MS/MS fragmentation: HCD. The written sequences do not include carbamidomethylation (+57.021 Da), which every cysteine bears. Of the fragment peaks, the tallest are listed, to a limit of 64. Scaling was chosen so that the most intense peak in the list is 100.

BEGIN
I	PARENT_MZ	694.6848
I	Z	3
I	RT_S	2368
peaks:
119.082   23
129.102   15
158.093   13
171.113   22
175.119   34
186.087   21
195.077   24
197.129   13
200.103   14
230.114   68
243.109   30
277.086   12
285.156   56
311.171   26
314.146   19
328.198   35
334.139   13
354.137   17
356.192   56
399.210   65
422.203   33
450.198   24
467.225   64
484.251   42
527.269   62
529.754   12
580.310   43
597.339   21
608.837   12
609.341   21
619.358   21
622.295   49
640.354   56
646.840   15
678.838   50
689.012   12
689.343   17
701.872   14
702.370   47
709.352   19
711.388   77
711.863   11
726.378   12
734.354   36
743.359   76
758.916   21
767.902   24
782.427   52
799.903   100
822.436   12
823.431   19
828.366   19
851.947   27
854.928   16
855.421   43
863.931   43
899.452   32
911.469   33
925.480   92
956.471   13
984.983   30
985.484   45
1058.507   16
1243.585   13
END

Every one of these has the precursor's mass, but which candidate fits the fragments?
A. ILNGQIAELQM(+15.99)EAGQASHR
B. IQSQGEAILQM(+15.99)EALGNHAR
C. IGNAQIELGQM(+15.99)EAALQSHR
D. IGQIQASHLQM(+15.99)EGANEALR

The answer is IGNAQIELGQM(+15.99)EAALQSHR, option C. b and y ion matches: 7 for A, 2 for B, 24 for C and 4 for D.

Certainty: high, 99%
Identified fragments: y1-NH3 at 158.093 | b2 at 171.113 | y1 at 175.119 | NA internal at 186.087 | AQ internal at 200.103 | GNA internal at 243.109 | M(+15.99)E internal at 277.086 | b3 at 285.156 | NAQ internal at 314.146 | a4 at 328.198 | b4 at 356.192 | y3 at 399.210 | b5-NH3 at 467.225 | b5 at 484.251 | y4 at 527.269 | y9^2 at 529.754 | b6-NH3 at 580.310 | b6 at 597.339 | y11^2 at 622.295 | y5 at 640.354 | y12-CH4SO^2 at 646.840 | y12^2 at 678.838 | p-NH3^3 at 689.012 | p-NH3^3 iso1 at 689.343 | b7-NH3 at 709.352 | y6 at 711.388 | b7 at 726.378 | y13-H2O^2 at 734.354 | y13^2 at 743.359 | y14-CH4SO^2 at 767.902 | y7 at 782.427 | y14^2 at 799.903 | b8-NH3 at 822.436 | y15-H2O^2 at 854.928 | y15-NH3^2 at 855.421 | y15^2 at 863.931 | y16^2 at 899.452 | y8 at 911.469 | y17^2 at 956.471 | y18^2 at 984.983 | y18^2 iso1 at 985.484 | y9 at 1058.507 | y11 at 1243.585